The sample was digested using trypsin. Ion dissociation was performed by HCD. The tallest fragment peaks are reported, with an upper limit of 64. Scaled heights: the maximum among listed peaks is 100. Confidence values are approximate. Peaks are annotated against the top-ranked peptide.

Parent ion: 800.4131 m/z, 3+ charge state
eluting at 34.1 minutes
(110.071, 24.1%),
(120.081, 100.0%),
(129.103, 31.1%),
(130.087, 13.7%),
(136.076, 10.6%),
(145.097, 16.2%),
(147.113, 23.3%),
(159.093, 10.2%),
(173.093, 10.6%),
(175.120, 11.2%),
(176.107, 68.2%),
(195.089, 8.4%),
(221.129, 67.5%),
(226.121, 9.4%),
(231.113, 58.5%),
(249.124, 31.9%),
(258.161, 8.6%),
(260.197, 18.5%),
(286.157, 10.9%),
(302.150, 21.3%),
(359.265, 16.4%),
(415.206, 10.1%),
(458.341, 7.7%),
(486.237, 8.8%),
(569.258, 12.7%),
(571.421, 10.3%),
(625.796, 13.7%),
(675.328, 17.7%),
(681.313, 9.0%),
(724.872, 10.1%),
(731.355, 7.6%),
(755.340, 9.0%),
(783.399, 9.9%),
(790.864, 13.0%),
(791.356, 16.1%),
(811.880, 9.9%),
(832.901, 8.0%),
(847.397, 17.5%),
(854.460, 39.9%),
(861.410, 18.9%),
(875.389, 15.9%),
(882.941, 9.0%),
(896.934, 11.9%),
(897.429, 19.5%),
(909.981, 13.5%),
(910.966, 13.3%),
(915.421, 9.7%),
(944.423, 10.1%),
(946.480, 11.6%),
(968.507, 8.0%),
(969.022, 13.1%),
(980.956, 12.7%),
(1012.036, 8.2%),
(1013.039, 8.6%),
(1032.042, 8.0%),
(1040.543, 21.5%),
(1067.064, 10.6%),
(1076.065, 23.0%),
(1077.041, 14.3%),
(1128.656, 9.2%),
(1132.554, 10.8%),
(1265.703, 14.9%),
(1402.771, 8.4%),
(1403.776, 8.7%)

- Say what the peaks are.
  147.113,y1
260.197,y2
359.265,y3
458.341,y4
571.421,y5
1128.656,y10
1265.703,y11
1402.771,y12
854.460,y15 2+
968.507,y17 2+
1012.036,y18 2+
1040.543,y19 2+
1076.065,y20 2+
249.124,b2
129.103,y1-H2O
130.087,y1-NH3
909.981,y16-H2O 2+
1032.042,y19-NH3 2+
1067.064,y20-H2O 2+
231.113,b2-H2O
302.150,b3-H2O
221.129,a2
145.097,internal TA-CO
173.093,internal TA
195.089,internal GH
110.071,imm H
120.081,imm F
1403.776,y12 isotope

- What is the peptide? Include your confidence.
  FTAGSVEPAHHHTFGHDLVVLK
Reliability: very high, 99%

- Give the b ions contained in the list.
  b2.

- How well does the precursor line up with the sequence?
  The deviation from the calculated m/z of 800.4133 is -0.3 ppm.

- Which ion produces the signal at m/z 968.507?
  m/z 968.507: y17 2+, the last 17 residues (VEPAHHHTFGHDLVVLK), charge 2+.